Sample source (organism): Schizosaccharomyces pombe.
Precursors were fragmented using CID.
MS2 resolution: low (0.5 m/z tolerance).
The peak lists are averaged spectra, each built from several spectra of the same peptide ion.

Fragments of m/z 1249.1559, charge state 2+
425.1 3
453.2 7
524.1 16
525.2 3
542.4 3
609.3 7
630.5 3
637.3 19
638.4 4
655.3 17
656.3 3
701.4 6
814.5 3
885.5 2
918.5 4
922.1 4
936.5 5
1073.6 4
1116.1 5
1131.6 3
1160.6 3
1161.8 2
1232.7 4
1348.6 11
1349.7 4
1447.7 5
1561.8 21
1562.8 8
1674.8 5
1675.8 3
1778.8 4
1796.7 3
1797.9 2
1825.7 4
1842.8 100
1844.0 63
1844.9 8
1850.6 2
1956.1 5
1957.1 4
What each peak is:
b4-H2O: 453.2
b5-H2O: 524.1
y6: 630.5
b6-H2O: 637.3
b6-H2O isotope: 638.4
b6: 655.3
b6 isotope: 656.3
y7: 701.4
y8: 814.5
y9: 885.5
b9-H2O: 918.5
y19++: 922.1
b9: 936.5
y11: 1073.6
y23++: 1116.1
b11-H2O: 1131.6
y12: 1160.6
b12-H2O: 1232.7
y14: 1348.6
y14 isotope: 1349.7
y15: 1447.7
y16: 1561.8
y16 isotope: 1562.8
y17: 1674.8
y17 isotope: 1675.8
b18-H2O: 1778.8
y19: 1842.8
y19 isotope: 1844.0
y20: 1956.1
y20 isotope: 1957.1
Peptide candidates:
- EHGFAIPAINVTSSSTAIAALEAAR (99%)
PTMs: none
Formula: C109H177N31O36
Calculated monoisotopic mass: 2496.2973 Da
Matched intensity: 90%
Bonds covered: 13 of 24
From protein: Fructose-bisphosphate aldolase (fba1, P36580)
Order not fixed by the main ion series: E1-H2, G3-A5, P7-A8, T12-S13, S15-T16, A20-R25